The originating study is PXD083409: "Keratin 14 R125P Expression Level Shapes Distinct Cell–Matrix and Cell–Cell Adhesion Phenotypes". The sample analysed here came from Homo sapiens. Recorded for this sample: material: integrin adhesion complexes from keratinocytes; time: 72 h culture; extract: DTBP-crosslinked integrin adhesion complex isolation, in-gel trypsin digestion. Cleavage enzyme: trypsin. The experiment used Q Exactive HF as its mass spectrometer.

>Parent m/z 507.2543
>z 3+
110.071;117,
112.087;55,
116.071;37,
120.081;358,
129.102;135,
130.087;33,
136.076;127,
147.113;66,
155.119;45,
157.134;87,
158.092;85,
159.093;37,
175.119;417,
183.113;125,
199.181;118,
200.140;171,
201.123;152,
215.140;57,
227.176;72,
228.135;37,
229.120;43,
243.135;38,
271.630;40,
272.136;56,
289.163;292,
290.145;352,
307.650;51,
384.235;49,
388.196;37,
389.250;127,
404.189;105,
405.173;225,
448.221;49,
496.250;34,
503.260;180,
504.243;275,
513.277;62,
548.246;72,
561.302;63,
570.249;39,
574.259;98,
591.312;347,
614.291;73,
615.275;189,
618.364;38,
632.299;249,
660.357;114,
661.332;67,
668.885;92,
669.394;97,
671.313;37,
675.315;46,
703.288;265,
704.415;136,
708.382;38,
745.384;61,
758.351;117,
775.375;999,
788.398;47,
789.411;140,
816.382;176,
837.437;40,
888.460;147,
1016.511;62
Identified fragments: y1 175.12 | y2 290.15 | y3 405.17 | y4 504.24 | y5 632.30 | y6 745.38 | b2 228.14 | b3 384.24 | b4 513.28 | b6 775.38 | b7 888.46 | b8 1016.51 | y1-NH3 158.09 | y2-H2O 272.14 | y5-H2O 614.29 | y5-NH3 615.28 | y5-H2O(2+) 307.65 | b4-NH3 496.25 | b6-NH3 758.35 | a2 200.14 | internal-DL-CO 201.12 | internal-DL 229.12 | internal-REFD 548.25 | R-NH3 immonium 112.09 | F immonium 120.08
Matches:
#1 NLREFDLQVDN(deam)R (98%)
Modifications: deamidation on N11 | Monoisotopic mass: 1518.7427 Da | Cleavages seen: 9 of 11 | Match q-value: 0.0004 | Order not shown by the fragments: N1-L2, F5-D6